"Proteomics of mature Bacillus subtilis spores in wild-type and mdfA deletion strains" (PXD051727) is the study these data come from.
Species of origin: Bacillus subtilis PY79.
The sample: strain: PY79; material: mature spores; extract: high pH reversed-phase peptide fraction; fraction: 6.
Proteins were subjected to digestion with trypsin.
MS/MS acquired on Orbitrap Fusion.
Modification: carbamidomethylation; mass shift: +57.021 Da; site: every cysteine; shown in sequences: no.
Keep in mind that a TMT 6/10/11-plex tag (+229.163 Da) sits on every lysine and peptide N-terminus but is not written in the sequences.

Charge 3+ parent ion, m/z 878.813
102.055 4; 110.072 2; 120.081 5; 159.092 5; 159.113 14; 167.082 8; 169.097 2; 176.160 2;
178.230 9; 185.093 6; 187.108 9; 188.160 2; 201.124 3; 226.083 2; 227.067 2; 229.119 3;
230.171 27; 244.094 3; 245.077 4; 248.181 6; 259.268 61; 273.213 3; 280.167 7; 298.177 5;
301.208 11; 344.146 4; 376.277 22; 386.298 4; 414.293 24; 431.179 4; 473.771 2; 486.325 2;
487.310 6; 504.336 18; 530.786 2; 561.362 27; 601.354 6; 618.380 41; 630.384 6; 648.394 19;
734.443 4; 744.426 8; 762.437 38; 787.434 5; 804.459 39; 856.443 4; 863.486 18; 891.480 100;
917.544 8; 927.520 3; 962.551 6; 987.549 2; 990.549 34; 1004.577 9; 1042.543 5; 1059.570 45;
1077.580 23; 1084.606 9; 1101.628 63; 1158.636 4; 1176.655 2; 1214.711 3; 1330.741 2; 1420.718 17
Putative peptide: AIFSNEVSVEDLPSLWNQK (99%)
Modified residues: only the fixed ones | Calculated mass: 2633.4107 Da | Intensity explained: 88% | Bond coverage: 17 of 18 | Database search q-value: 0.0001 | Organism: Bacillus subtilis
Interpreted peaks:
102.055 4 [immonium E]; 110.072 2 [none]; 120.081 5 [immonium F]; 159.092 5 [immonium W]; 159.113 14 [internal VS-CO]; 167.082 8 [internal PS-H2O]; 169.097 2 [internal VS-H2O]; 176.160 2 [none];
178.230 9 [none]; 185.093 6 [internal PS]; 187.108 9 [internal VS]; 188.160 2 [none]; 201.124 3 [internal SL]; 226.083 2 [internal NE-H2O]; 227.067 2 [internal ED-H2O]; 229.119 3 [internal EV];
230.171 27 [cleaved tag]; 244.094 3 [internal NE]; 245.077 4 [internal ED]; 248.181 6 [none]; 259.268 61 [none]; 273.213 3 [a1]; 280.167 7 [internal LPS-H2O]; 298.177 5 [internal LPS];
301.208 11 [b1]; 344.146 4 [internal VED]; 376.277 22 [y1]; 386.298 4 [a2]; 414.293 24 [b2]; 431.179 4 [internal SVED]; 473.771 2 [none]; 486.325 2 [y2-H2O];
487.310 6 [y2-NH3]; 504.336 18 [y2]; 530.786 2 [none]; 561.362 27 [b3]; 601.354 6 [y3-NH3]; 618.380 41 [y3]; 630.384 6 [b4-H2O]; 648.394 19 [b4];
734.443 4 [a5]; 744.426 8 [b5-H2O]; 762.437 38 [b5]; 787.434 5 [y4-NH3]; 804.459 39 [y4]; 856.443 4 [none]; 863.486 18 [a6]; 891.480 100 [b6];
917.544 8 [y5]; 927.520 3 [none]; 962.551 6 [a7]; 987.549 2 [y6-NH3]; 990.549 34 [b7]; 1004.577 9 [y6]; 1042.543 5 [none]; 1059.570 45 [b8-H2O];
1077.580 23 [b8]; 1084.606 9 [y7-NH3]; 1101.628 63 [y7]; 1158.636 4 [b9-H2O]; 1176.655 2 [b9]; 1214.711 3 [y8]; 1330.741 2 [none]; 1420.718 17 [b11]